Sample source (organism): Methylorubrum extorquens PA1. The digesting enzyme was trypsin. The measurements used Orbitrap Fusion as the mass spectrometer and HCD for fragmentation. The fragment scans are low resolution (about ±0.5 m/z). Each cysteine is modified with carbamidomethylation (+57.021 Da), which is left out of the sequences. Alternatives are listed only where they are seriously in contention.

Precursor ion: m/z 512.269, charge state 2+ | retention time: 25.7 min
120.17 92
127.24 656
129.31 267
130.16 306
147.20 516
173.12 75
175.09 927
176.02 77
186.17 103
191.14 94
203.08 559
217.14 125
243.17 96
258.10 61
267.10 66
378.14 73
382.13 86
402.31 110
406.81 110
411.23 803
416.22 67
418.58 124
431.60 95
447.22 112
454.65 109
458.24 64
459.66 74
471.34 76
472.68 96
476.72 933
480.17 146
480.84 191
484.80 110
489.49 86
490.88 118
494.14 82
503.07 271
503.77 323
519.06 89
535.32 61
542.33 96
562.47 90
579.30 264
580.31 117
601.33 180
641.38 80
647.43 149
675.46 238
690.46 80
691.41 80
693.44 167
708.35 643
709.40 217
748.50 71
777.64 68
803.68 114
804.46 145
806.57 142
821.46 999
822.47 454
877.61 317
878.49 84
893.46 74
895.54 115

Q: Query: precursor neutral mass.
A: (m/z − 1.00728) × 2 = 1022.523 Da.

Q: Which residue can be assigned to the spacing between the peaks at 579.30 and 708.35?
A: The gap is 129.05, which matches glutamate (E), residue mass 129.04.

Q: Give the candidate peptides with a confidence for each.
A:
- AMIERFEK (99%)

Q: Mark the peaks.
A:
imm. F 120.17
y1 147.20
a2 175.09
b2 203.08
y2-H2O 258.10
y6^2 411.23
y7^2 476.72
y4 579.30
y4 13C 580.31
b5 601.33
y5 708.35
y5 13C 709.40
b6 748.50
y6-NH3 804.46
y6 821.46
y6 13C 822.47